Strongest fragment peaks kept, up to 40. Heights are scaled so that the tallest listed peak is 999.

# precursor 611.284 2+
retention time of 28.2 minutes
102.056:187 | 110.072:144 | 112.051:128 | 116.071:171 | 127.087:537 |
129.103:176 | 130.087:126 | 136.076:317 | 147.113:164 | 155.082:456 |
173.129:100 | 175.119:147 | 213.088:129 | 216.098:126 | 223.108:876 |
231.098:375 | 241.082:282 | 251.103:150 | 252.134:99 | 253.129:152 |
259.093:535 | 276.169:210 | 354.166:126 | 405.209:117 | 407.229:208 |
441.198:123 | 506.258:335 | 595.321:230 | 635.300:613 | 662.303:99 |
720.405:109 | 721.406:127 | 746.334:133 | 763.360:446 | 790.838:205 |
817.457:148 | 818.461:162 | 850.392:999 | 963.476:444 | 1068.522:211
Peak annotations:
mz,ion
175.119,y1 +R
276.169,y2 +T
405.209,y3 +Q(+0.98)
506.258,y4 +T
635.300,y5 +E
763.360,y6 +Q
850.392,y7 +S
963.476,y8 +L
259.093,b2 +EE
746.334,y6-NH3
241.082,b2-H2O
354.166,b3-H2O
441.198,b4-H2O
102.056,a1
231.098,a2
216.098,internal-SQ
First choice: EELSQETQ(+0.98)TR (prob. 99%)
Mods: deamidation on Q8
Explained intensity: 50%
Species: Homo sapiens
Observed mass: 1220.553 Da
Residues whose order the peaks leave open: none

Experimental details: Sample organism: Homo sapiens. Sample details: material: saliva; clinical group: healthy; fraction: 1. Digestion of the proteins employed trypsin. Fragmentation method: HCD.